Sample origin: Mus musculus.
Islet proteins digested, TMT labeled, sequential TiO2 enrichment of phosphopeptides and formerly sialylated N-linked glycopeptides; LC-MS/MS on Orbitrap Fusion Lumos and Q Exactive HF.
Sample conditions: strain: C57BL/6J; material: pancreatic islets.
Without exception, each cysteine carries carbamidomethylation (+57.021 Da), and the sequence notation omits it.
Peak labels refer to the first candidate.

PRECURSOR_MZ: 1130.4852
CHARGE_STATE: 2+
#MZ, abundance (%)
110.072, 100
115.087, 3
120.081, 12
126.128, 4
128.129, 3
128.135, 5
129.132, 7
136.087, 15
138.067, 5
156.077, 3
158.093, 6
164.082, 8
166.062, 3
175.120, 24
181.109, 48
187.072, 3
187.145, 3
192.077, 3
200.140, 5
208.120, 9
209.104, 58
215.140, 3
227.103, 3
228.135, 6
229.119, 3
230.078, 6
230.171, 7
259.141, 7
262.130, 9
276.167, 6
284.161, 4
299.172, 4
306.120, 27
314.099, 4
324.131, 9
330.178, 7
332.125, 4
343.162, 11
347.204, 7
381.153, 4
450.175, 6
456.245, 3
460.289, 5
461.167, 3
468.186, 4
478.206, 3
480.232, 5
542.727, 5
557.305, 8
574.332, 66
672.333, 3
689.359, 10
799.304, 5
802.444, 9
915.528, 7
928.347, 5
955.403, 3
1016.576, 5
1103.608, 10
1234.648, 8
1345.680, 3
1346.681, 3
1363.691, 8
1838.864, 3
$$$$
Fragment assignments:
y1 +R	175.120
y2 +T	276.167
y3 +A	347.204
y4 +L	460.289
y5 +N	574.332
y6 +D	689.359
y7 +L	802.444
y8 +I	915.528
y9 +T	1016.576
y10 +S	1103.608
y11 +M	1234.648
y12 +E	1363.691
b2 +HA	209.104
b3 +D	324.131
b4 +G	381.153
b5 +S	468.186
y1-NH3	158.093
y2-NH3	259.141
y3-NH3	330.178
y5-NH3	557.305
y6-NH3	672.333
y12-H2O	1345.680
y17-H3PO4	1838.864
b3-H2O	306.120
b5-H2O	450.175
b8-H3PO4	799.304
b9-H3PO4	928.347
a2	181.109
internal AD	187.072
internal TI-CO	187.145
internal NL-CO	200.140
internal TI	215.140
internal NL	228.135
internal LD	229.119
internal DN	230.078
internal NLA	299.172
internal LDN	343.162
internal ILDN	456.245
imm. H	110.072
imm. F	120.081
y12-H2O M+1	1346.681
Proposed peptide: HADGSFS[Phospho]DEMSTILDNLATR [high] or HADGS[Phospho]FSDEMSTILDNLATR [very low]
The peaks do not settle the modification site.
Calculated mass: 2258.9515 Da; Mass error: +1.9 ppm; Intensity explained: 82%; Backbone bonds with an ion: 16 of 19; From protein: Pro-glucagon (Gcg, P55095)